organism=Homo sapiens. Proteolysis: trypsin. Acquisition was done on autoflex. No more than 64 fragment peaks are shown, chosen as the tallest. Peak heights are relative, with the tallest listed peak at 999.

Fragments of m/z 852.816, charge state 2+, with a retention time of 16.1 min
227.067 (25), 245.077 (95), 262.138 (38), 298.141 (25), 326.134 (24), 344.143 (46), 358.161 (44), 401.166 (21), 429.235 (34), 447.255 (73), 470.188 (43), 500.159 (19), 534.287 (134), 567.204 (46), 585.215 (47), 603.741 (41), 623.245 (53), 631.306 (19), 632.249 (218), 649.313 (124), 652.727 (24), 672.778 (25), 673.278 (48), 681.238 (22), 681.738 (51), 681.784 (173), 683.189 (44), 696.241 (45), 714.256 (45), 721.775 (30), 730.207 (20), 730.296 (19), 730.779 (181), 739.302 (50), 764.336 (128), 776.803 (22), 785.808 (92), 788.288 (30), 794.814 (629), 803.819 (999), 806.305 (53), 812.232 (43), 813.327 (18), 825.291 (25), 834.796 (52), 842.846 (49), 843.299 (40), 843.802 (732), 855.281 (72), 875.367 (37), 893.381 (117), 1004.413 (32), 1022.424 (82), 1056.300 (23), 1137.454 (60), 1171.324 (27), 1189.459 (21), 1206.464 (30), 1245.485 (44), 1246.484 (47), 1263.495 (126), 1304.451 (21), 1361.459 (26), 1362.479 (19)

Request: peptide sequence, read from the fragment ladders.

The precursor is at m/z 852.816, its charge is 2+, and its neutral mass is 1703.617 Da.

y series read C-terminus first; origin at water plus a proton (19.018):
y2 262.138: +243.120 = perhaps D + K, or G + W, or R + S (order unknown)
y4 447.255: +185.117 = perhaps G + K (order unknown)
y5 534.287: +87.032 = S
y6 649.313: +115.026 = D
y7 764.336: +115.023 = D
y8 893.381: +129.045 = E
y9 1022.424: +129.043 = E
y10 1137.454: +115.030 = D
y11 1304.451: +166.997 = S(+79.97)
y12 1361.459: +57.008 = G
Remainder from the last y ion to MH+: 343.17 = a gap that this step does not resolve

b ions in order from the N-terminus, measured from a proton (1.007):
b2 245.077: +244.070 = perhaps D + E, or M(+15.99) + P (order unknown)
b3 344.143: +99.066 = V
b4 401.166: +57.023 = G
b(n) 683.189: +282.023 = a gap that this step does not resolve
b(n) 812.232: +129.043 = E
b(n) 1056.300: +244.068 = perhaps D + E (order unknown)
b(n) 1171.324: +115.024 = D

These steps get as far as [244.070]VGS[+79.9663]DEEDDS[185.117][243.120], leaving the gaps open.

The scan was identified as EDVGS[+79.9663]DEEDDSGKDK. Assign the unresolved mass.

Gap 244.070 -> ED (244.070)
Gap 185.117 -> GK (185.116)
Gap 243.120 -> DK (243.122)
The peptide's calculated mass is 1703.605 Da.

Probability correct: 0.99
Assignments: 227.067 b2-H2O, 245.077 b2, 262.138 y2, 326.134 b3-H2O, 344.143 b3, 401.166 b4, 447.255 y4, 470.188 b5-H3PO4, 534.287 y5, 585.215 b6-H3PO4, 603.741 y11-H3PO4^2, 631.306 y6-H2O, 632.249 y12-H3PO4^2, 649.313 y6, 652.727 y11^2, 681.238 y12^2, 681.784 y13-H3PO4^2, 683.189 b6, 714.256 b7-H3PO4, 730.779 y13^2, 739.302 y14-H3PO4^2, 764.336 y7, 788.288 y14^2, 803.819 parent-H3PO4^2, 812.232 b7, 843.299 b8-H3PO4, 843.802 parent-H2O^2, 875.367 y8-H2O, 893.381 y8, 1004.413 y9-H2O, 1022.424 y9, 1056.300 b9, 1137.454 y10, 1171.324 b10, 1206.464 y11-H3PO4, 1263.495 y12-H3PO4, 1304.451 y11, 1361.459 y12